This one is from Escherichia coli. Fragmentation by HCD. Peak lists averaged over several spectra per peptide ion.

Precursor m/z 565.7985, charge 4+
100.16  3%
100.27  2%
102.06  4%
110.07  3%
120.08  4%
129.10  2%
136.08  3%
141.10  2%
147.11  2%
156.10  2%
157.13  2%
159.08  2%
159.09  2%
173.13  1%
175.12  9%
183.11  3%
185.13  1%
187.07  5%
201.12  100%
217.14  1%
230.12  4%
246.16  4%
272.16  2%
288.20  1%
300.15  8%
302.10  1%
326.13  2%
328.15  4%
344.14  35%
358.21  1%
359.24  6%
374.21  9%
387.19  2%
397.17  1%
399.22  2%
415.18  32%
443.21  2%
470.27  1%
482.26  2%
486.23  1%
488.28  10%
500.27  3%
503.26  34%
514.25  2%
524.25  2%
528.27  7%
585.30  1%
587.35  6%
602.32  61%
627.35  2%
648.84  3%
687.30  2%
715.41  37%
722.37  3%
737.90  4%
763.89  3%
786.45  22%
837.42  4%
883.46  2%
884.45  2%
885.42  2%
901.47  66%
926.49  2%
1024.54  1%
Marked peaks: y1 at 175.12, y2 at 288.20, y3 at 359.24, y4 at 488.28, y5 at 587.35, y13++ at 737.90, y16++ at 926.49, b2 at 201.12, b3 at 272.16, b5 at 524.25, b6 at 687.30, b12++ at 648.84, b13++ at 722.37, b15++ at 837.42, y4-H2O at 470.27, b2-H2O at 183.11, b14-H2O++ at 763.89, a2 at 173.13, int VEA at 300.15, imm(E) at 102.06, imm(H) at 110.07, imm(F) at 120.08, imm(Y) at 136.08
Hits: {"VTAHDYVASRPVFTEVEAIR": 0.99}
Calculated mass: 2259.1648 Da
Share of listed intensity explained: 33%
From protein: Allantoinase (allB, P77671)
Residues: 206-225
Residues whose order the peaks leave open: V1-T2, A8-V12, T14-E15